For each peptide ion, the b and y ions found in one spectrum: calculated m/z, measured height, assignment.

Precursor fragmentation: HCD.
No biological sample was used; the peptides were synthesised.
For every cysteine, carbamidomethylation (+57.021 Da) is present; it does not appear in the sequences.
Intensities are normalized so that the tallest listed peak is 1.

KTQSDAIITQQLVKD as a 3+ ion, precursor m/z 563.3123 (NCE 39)
134.0448 0.130 [y1]
230.1499 0.037 [b2]
262.1397 1.000 [y2]
361.2082 0.241 [y3]
429.2400 0.019 [b8++]
445.2405 0.074 [b4]
474.2922 0.130 [y4]
479.7638 0.037 [b9++]
543.7931 0.037 [b10++]
560.2675 0.278 [b5]
602.3508 0.130 [y5]
631.3046 0.815 [b6]
664.3644 0.037 [b12++]
730.4094 0.093 [y6]
744.3887 0.852 [b7]
831.4570 0.278 [y7]
857.4727 0.185 [b8]
944.5411 0.093 [y8]
958.5204 0.056 [b9]

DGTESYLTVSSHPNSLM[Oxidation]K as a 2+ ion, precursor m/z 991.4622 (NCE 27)
294.1482 0.222 [y2]
653.2413 0.111 [b6]
705.3600 0.667 [y6]
766.3254 0.111 [b7]
790.3929 0.222 [y14++]
842.4189 0.222 [y7]
867.3730 0.111 [b8]
929.4509 0.222 [y8]
933.9487 0.444 [y17++]
1016.4830 1.000 [y9]
1115.5514 0.444 [y10]
1216.5990 0.778 [y11]
1277.5645 0.222 [b12]
1329.6831 0.444 [y12]
1492.7465 0.111 [y13]

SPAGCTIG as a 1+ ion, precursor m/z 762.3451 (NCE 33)
185.0921 0.500 [b2]
256.1292 0.490 [b3]
313.1506 1.000 [b4]
473.1813 0.590 [b5]
574.2290 0.660 [b6]
675.3130 0.320 [y7]
687.3130 0.330 [b7]

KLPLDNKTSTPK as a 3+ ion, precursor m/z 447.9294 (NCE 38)
147.1128 0.222 [y1]
242.1863 0.089 [b2]
244.1656 1.000 [y2]
345.2133 0.111 [y3]
388.2191 0.089 [y7++]
432.2453 0.111 [y4]
445.7325 0.044 [y8++]
502.2746 0.067 [y9++]
533.2930 0.422 [y5]
550.8010 0.156 [y10++]
567.3501 0.022 [b5]
661.3879 0.089 [y6]
775.4308 0.111 [y7]
890.4578 0.311 [y8]
1003.5419 0.200 [y9]

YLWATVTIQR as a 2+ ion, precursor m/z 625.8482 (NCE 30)
175.1190 0.100 [y1]
277.1547 0.310 [b2]
303.1775 0.060 [y2]
416.2616 0.080 [y3]
463.2340 0.120 [b3]
487.7745 0.040 [y8++]
517.3093 0.320 [y4]
534.2711 0.120 [b4]
616.3777 0.310 [y5]
635.3188 0.010 [b5]
717.4254 0.810 [y6]
788.4625 0.860 [y7]
974.5418 1.000 [y8]
1087.6259 0.050 [y9]

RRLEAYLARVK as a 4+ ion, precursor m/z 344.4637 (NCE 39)
147.1128 0.150 [y1]
157.1084 0.130 [b2++]
213.6504 0.040 [b3++]
246.1812 0.040 [y2]
278.1717 1.000 [b4++]
313.6903 0.240 [b5++]
377.2245 0.030 [b9+++]
395.2219 0.150 [b6++]
402.2823 0.050 [y3]
451.7640 0.060 [b7++]
473.3195 0.290 [y4]
487.2825 0.030 [b8++]
555.3362 0.050 [b4]
586.4035 0.110 [y5]
626.3733 0.070 [b5]
749.4669 0.020 [y6]
789.4366 0.030 [b6]

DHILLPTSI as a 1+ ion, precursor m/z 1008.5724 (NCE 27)
253.0931 0.220 [b2]
320.1816 0.010 [y3]
366.1772 0.510 [b3]
417.2344 0.170 [y4]
479.2613 1.000 [b4]
530.3184 0.100 [y5]
592.3453 0.960 [b5]
643.4025 0.030 [y6]
689.3981 0.020 [b6]
790.4457 0.020 [b7]
877.4778 0.030 [b8]
893.5455 0.020 [y8]